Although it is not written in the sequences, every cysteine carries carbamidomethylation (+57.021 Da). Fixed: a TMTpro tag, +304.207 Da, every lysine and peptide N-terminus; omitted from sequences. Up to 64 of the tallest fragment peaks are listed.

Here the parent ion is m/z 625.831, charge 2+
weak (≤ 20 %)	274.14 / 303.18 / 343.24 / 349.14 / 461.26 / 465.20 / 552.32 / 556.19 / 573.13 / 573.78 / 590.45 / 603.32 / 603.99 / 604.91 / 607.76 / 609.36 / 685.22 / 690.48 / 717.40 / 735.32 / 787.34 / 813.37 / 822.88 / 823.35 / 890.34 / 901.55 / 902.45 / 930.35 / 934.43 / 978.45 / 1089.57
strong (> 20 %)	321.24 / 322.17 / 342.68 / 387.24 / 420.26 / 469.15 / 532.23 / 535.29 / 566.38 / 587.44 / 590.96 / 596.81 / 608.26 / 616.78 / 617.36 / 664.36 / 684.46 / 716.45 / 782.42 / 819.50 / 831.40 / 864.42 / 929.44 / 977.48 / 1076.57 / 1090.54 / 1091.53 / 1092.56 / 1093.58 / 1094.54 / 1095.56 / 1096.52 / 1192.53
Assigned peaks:
274.14: y2
387.24: y3
587.44: y5
716.45: y6
831.40: y7
420.26: b1
535.29: b2
664.36: b3
735.32: b4
864.42: b5
977.48: b6
1076.57: b7
616.78: precursor-H2O^2
978.45: b6+i
Candidate peptides:
1) DDEAEIVR (99%)
PTMs: only the fixed ones; Formula: C46[13C]7H88N12[15N]2O20; Calculated mass: 1249.6475 Da; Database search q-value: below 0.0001; Protein: Putative two-component system response regulator (KY5_2950c, A0A291Q8T2); Residues: 82-89; Observed mass: 1249.647 Da; Order not shown by the fragments: none

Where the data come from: Taxon: Streptomyces formicae. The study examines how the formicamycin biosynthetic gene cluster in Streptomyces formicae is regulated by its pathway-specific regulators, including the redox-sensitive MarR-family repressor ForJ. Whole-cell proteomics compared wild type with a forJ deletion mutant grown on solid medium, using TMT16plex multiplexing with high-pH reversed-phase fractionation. Experimental condition: material: whole-cell biomass; medium: SFM agar; time: 5 days growth. The proteins had been digested by trypsin. Fragment spectra were generated by CID and measured on Orbitrap Eclipse. Fragment tolerance: 0.5 m/z.